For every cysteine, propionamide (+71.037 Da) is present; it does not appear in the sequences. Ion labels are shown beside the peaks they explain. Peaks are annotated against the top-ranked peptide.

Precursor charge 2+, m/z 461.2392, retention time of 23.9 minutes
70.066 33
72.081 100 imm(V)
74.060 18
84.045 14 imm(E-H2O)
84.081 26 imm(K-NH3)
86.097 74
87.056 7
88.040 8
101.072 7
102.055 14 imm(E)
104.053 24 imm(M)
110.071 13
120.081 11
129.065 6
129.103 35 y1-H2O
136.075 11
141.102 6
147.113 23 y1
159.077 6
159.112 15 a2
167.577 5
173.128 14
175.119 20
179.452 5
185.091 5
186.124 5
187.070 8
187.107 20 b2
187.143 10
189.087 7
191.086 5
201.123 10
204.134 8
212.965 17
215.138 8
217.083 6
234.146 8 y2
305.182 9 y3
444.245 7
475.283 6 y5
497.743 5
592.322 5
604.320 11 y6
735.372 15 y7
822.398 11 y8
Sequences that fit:
#1 VSMEVAASK (secure)
Mods: none | Elemental formula: C38H68N10O14S | Calculated monoisotopic mass: 920.4637 Da | Share of listed intensity explained: 48% | Protein: 1-acylglycerol-3-phosphate O-acyltransferase 3 (AGPAT3, G5E5P6) | Position in protein: 187-195 | Taxon: Bos taurus | Neutral mass: 920.464 Da

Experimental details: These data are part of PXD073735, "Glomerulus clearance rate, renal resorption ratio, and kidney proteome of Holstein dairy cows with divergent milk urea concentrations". Sample source (organism): Bos taurus. Experimental condition: strain: German Holstein; material: kidney cortex and medulla; medium: total mixed ration, 15% crude protein. Digestion of the proteins employed trypsin. MS used: Q Exactive HF.